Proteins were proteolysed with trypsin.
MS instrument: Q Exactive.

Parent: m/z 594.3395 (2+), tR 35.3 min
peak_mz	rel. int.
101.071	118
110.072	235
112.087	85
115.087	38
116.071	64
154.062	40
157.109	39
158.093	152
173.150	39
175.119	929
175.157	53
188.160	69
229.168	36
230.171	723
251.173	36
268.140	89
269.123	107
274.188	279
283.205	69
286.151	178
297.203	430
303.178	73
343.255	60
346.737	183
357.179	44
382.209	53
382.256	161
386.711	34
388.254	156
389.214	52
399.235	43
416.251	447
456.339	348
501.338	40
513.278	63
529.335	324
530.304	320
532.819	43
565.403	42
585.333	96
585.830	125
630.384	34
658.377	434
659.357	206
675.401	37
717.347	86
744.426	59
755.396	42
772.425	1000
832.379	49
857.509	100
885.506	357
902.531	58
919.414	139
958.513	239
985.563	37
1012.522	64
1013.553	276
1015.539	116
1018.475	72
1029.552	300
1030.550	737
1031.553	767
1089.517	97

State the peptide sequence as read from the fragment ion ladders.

The neutral mass of the precursor (m/z 594.3395, 2+) is 1186.664 Da.

y fragments, read from the C-terminus, starting with one water and one proton (19.018):
y1 175.119: +156.101 = R
y2 303.178: +128.059 = Q
y4 530.304: +227.126 = tentatively A + R, or L/I + N, or Q + V, order unknown
From the end of the y ladder to the whole peptide (MH+): 657.37 = a gap that this step does not resolve

b series from the N-terminal end, starting value H+ (1.007):
b1 416.251: +415.244 = W with the terminal +229.16
b2 529.335: +113.084 = L/I
b3 658.377: +129.042 = E
b4 772.425: +114.048 = N
b5 885.506: +113.081 = L/I
Gap between the last b ion and the whole peptide (MH+, less water): 284.16 = tentatively Q + R, order unknown

The peptide matched here is (tmt)-WIENLQR; its mass is calculated as 1186.666 Da. Telling L from I takes more than these masses.

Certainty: secure, 99%
Peaks accounted for:
101.071  imm(Q)
112.087  imm(R-NH3)
157.109  y1-H2O
158.093  y1-NH3
175.119  y1
230.171  tag ion
286.151  y2-NH3
303.178  y2
357.179  int(IEN)
388.254  a1
399.235  y3-NH3
416.251  b1
501.338  a2
513.278  y4-NH3
529.335  b2
530.304  y4
585.333  prec-H2O^2
585.830  prec-NH3^2
630.384  a3
658.377  b3
744.426  a4
755.396  b4-NH3
772.425  b4
857.509  a5
885.506  b5